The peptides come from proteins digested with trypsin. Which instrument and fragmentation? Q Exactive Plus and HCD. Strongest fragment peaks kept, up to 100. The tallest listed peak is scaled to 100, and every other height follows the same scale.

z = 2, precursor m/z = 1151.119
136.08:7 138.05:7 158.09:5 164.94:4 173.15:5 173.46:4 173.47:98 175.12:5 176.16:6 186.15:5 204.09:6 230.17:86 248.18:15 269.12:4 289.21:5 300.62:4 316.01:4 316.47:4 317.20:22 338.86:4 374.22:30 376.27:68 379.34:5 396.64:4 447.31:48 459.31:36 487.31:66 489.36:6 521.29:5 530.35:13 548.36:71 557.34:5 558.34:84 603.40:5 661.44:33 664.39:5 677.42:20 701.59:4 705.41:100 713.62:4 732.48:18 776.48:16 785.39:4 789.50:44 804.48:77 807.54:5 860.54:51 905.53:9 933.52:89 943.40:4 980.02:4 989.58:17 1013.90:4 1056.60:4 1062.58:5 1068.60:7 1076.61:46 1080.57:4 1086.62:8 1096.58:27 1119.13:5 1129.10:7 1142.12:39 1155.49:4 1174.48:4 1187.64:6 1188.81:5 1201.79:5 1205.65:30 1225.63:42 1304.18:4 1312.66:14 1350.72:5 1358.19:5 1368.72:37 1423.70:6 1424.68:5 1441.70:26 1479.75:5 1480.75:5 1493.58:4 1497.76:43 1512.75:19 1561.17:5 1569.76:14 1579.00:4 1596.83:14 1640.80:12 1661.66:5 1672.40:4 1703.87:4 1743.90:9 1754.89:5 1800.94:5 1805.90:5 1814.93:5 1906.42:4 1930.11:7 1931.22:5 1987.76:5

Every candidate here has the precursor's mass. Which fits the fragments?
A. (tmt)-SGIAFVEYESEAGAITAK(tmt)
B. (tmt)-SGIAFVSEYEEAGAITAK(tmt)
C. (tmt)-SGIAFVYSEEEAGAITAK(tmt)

Choice A ((tmt)-SGIAFVEYESEAGAITAK(tmt)). Matched b and y ions: 29 for A, 23 for B and 23 for C.

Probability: 0.99
Matched peaks: {"376.27": "y1", "447.31": "y2", "548.36": "y3", "661.44": "y4", "732.48": "y5", "789.50": "y6", "860.54": "y7", "989.58": "y8", "1076.61": "y9", "1205.65": "y10", "1368.72": "y11", "1497.76": "y12", "1596.83": "y13", "1743.90": "y14", "1814.93": "y15", "317.20": "b1", "374.22": "b2", "487.31": "b3", "558.34": "b4", "705.41": "b5", "804.48": "b6", "933.52": "b7", "1096.58": "b8", "1225.63": "b9", "1312.66": "b10", "1441.70": "b11", "1512.75": "b12", "1569.76": "b13", "1640.80": "b14", "530.35": "y3-H2O", "1187.64": "y10-H2O", "1350.72": "y11-H2O", "1479.75": "y12-H2O", "1423.70": "b11-H2O", "289.21": "a1", "459.31": "a3", "677.42": "a5", "776.48": "a6", "905.53": "a7", "1068.60": "a8", "1142.12": "p-H2O^2+", "136.08": "immonium Y", "230.17": "tag ion", "1480.75": "y12-H2O 13C"}